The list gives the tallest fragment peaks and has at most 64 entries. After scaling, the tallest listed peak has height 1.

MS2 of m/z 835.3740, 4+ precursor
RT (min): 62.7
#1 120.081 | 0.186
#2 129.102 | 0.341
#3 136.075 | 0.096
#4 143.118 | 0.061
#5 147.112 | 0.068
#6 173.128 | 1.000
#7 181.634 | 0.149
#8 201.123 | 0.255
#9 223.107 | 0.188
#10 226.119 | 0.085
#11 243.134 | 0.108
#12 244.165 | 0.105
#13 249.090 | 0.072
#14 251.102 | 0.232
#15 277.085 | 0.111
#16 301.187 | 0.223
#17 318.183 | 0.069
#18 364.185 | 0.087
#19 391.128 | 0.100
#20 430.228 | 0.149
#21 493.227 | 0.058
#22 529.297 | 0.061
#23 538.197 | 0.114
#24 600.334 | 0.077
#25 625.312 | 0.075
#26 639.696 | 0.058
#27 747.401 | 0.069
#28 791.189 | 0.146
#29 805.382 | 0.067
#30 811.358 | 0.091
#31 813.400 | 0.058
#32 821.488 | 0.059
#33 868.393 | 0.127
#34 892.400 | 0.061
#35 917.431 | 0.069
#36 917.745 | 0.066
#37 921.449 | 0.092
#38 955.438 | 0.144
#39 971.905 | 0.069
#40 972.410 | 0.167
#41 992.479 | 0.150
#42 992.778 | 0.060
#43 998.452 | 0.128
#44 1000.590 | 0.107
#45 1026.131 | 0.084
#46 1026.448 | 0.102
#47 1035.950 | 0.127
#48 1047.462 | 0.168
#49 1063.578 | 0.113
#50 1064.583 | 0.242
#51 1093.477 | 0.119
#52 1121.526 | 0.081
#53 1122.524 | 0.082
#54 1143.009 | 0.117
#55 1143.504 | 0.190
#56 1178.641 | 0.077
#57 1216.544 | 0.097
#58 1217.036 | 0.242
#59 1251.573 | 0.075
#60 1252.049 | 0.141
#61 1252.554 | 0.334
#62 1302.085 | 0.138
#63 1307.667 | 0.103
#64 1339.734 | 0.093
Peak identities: none
Interpretation: unidentified

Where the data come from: Source species: Mus musculus. Sample conditions: material: keratinocytes; genotype: Cre-inducible TurboID-MAP3K1 transgenic. The peptides come from proteins digested with trypsin. Instrument and fragmentation method: Orbitrap Eclipse, HCD.